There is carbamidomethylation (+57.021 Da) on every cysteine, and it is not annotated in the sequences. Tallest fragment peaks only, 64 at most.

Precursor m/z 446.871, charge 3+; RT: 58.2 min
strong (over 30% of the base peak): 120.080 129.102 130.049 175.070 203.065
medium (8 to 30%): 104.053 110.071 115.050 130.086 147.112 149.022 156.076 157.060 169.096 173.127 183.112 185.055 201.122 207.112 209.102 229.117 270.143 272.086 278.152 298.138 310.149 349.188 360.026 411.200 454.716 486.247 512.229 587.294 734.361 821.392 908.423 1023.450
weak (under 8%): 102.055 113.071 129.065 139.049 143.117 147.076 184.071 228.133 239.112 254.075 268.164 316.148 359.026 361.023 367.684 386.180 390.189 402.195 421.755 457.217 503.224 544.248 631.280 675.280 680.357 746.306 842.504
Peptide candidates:
1) DSLDSSFTHAMK	99%
Theoretical neutral mass: 1337.5922 Da
Share of listed intensity explained: 70%
Cleavages seen: 10 of 11
Precursor neutral mass: 1337.591 Da
Peak labels: 104.05 = imm(M), 110.07 = imm(H), 120.08 = imm(F), 129.10 = y1-H2O, 130.09 = y1-NH3, 147.11 = y1, 173.13 = internal-SL-CO, 175.07 = a2, 183.11 = internal-SL-H2O, 185.06 = b2-H2O, 201.12 = internal-SL, 203.07 = b2, 209.10 = internal-HA, 229.12 = internal-LD, 239.11 = internal-TH, 278.15 = y2, 298.14 = b3-H2O, 310.15 = internal-THA, 316.15 = b3, 349.19 = y3, 367.68 = y6++, 386.18 = internal-FTH, 402.20 = y7-H2O++, 411.20 = y7++, 454.72 = y8++, 457.22 = internal-FTHA, 486.25 = y4, 503.22 = y9-H2O++, 512.23 = y9++, 587.29 = y5, 734.36 = y6, 821.39 = y7, 908.42 = y8, 1023.45 = y9

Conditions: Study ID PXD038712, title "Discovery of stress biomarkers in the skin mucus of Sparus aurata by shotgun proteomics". Sample organism: Sparus aurata. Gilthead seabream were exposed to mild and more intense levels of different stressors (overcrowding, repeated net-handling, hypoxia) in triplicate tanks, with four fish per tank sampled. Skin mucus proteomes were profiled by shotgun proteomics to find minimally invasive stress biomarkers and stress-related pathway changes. Sample conditions: material: skin mucus; treatment: hypoxia. Proteolysis was carried out with trypsin. Measurements were performed with Q Exactive as the instrument.